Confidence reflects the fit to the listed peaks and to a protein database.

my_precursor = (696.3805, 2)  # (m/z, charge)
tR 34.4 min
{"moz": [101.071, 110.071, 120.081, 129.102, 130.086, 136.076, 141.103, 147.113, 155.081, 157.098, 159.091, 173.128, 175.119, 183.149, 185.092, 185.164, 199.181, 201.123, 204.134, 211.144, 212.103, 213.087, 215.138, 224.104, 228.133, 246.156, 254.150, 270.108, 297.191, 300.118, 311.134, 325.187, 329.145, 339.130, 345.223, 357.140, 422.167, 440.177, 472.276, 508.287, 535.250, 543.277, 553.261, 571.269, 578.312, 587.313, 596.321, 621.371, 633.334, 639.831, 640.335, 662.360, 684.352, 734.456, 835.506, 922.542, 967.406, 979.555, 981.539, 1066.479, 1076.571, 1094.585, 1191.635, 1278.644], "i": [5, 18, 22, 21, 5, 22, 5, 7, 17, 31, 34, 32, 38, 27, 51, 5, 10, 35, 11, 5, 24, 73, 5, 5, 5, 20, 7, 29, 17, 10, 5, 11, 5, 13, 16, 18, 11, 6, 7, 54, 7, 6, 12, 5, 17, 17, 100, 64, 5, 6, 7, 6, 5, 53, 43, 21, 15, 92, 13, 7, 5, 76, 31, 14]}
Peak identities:
- imm Y, 136.076
- internal SP-CO, 157.098
- a2, 173.128
- y1, 175.119
- internal SP, 185.092
- b2, 201.123
- internal PD, 213.087
- internal TL, 215.138
- y2, 246.156
- internal PDG, 270.108
- internal SPD, 300.118
- y3, 345.223
- internal SPDG, 357.140
- y4, 508.287
- internal PDGSTL, 571.269
- y11-H2O^2, 587.313
- y11^2, 596.321
- y5, 621.371
- y12^2, 639.831
- y12^2 M+1, 640.335
- y6, 734.456
- y7, 835.506
- y8, 922.542
- y9, 979.555
- y10-H2O, 1076.571
- y10, 1094.585
- y11, 1191.635
Match: ISPDGSTLLYVAR (0.99)
Calculated monoisotopic mass: 1390.7456 Da
Precursor mass error: +0.6 ppm
Explained intensity: 70%
Order not fixed by the main ion series: none

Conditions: Protein cleavage by trypsin. The mass spectrometer used for acquisition was Q Exactive.